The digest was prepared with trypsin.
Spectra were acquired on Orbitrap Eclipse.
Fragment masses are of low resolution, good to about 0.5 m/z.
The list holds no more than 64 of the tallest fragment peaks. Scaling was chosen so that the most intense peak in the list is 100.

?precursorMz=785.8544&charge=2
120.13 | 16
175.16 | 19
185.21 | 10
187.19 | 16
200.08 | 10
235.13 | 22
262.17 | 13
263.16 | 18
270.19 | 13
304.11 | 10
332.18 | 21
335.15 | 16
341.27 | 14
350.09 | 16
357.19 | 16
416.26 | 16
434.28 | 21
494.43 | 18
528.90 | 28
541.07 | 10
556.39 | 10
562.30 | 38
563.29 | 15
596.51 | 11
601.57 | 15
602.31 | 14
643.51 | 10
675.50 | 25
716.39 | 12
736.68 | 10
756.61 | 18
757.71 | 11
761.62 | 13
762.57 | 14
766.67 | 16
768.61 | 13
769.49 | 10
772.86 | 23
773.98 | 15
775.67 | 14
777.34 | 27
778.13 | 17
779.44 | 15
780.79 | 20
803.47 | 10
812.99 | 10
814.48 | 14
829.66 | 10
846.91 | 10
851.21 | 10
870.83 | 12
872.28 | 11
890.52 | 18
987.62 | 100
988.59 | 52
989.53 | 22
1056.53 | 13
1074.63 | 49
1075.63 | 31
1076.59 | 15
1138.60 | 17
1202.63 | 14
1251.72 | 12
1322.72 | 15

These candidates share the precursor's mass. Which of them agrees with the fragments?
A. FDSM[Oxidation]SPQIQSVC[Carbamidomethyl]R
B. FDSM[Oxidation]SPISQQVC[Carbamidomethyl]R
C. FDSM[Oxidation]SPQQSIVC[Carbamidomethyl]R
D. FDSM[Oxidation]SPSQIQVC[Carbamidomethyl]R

D fits best.

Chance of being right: 0.99
What each peak is: 987.62 is y8+, 988.59 is y8+ isotope, 1074.63 is y9+, 562.30 is y4+, 1075.63 is y9+ isotope, 675.50 is y5+, 235.13 is a2+, 434.28 is y3+, 332.18 is b3-H2O+, 175.16 is y1+, 890.52 is y7+, 494.43 is y8++, 263.16 is b2+, 335.15 is y2+, 350.09 is b3+, 416.26 is y3-H2O+, 563.29 is y4+ isotope, 1056.53 is y9-H2O+, 803.47 is y6+